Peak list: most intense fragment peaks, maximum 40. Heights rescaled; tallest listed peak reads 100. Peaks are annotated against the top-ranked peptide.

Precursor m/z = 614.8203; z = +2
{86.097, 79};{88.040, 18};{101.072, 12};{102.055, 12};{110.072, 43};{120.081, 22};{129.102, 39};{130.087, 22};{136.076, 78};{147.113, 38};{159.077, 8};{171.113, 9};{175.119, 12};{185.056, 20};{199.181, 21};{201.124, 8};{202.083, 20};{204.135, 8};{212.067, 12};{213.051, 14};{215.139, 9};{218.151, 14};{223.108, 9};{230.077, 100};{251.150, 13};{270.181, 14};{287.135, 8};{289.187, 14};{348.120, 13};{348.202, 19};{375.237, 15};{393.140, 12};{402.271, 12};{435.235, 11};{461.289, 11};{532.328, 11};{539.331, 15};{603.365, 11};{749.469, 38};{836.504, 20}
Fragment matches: b(2) (230.08), L/I immonium (86.10), Y immonium (136.08), H immonium (110.07), y(1)-H2O (129.10), y(1) (147.11), y(7) (749.47), y(1)-NH3 (130.09), y(8) (836.50), a(2) (202.08), internal PLH (348.20), a(1) (88.04), y(7)++ (375.24), y(5) (539.33), y(3) (289.19), b(2)-NH3 (213.05), y(2) (218.15), internal LH (251.15), b(3) (393.14), b(2)-H2O (212.07), y(4) (402.27), internal PLHIAA (603.37), internal PLHIA (532.33), internal PLHI (461.29), internal SPLH (435.24), y(2)-NH3 (201.12)
Proposed peptides:
#1 DNYSPLHIAAK - very strong
Explained intensity: 80% | Bond coverage: 8 of 10 | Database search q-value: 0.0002 | Source protein: AO13 ankyrin (unc-44, Q17343) | Position in protein: 523-533 | Measured neutral mass: 1227.626 Da | Order not fixed by the main ion series: D1-N2, P5-L6

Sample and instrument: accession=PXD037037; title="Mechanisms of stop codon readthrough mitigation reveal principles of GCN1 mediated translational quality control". Species in the dataset: Caenorhabditis elegans and Homo sapiens. The sample was digested using trypsin. The instrument in this experiment was Q Exactive HF; ions were fragmented by HCD.